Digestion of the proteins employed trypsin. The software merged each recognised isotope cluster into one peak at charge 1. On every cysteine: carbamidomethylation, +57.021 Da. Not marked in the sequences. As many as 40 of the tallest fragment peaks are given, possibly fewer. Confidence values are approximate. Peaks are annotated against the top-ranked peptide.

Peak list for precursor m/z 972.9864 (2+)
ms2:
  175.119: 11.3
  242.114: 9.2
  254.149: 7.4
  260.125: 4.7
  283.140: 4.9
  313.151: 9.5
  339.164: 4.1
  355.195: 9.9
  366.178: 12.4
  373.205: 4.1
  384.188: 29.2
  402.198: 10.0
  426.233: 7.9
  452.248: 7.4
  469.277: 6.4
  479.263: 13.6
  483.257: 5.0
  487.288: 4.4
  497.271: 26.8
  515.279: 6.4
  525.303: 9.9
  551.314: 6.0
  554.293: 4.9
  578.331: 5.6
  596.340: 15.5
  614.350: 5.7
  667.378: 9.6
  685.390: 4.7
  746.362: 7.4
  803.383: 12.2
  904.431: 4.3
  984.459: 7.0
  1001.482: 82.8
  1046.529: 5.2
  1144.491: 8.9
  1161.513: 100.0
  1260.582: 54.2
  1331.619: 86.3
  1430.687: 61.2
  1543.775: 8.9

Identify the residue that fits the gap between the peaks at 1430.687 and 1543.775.
Gap 113.088: leucine or isoleucine (L/I), residue mass 113.084.

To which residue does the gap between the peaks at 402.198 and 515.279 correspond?
Gap of 113.081 observed, consistent with residue mass 113.084 for leucine or isoleucine (L/I).

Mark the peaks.
y1 175.119, y6 746.362, y7 803.383, y8 904.431, y9 1001.482, y10 1161.513, y11 1260.582, y12 1331.619, y13 1430.687, y14 1543.775, b5 402.198, b6 515.279, b7 614.350, b8 685.390, y9-NH3 984.459, y10-NH3 1144.491, b4-H2O 283.140, b5-H2O 384.188, b6-H2O 497.271, b7-H2O 596.340, b8-H2O 667.378, a6 487.288, int. TGT-H2O 242.114, int. TGT 260.125, int. TGTI 373.205

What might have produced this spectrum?
AATGTIVAVCPTGPCNTVR
Conf.: secure, 99%
Competing matches: none close

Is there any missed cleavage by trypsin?
The peptide contains none.

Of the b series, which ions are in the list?
b5, b6, b7 and b8.

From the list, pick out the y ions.
y1, y6, y7, y8, y9, y10, y11, y12, y13 and y14.

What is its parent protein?
SFRICE_018128 (SFRICE_018128, A0A2H1V8M9, Spodoptera frugiperda), residues 449 to 467.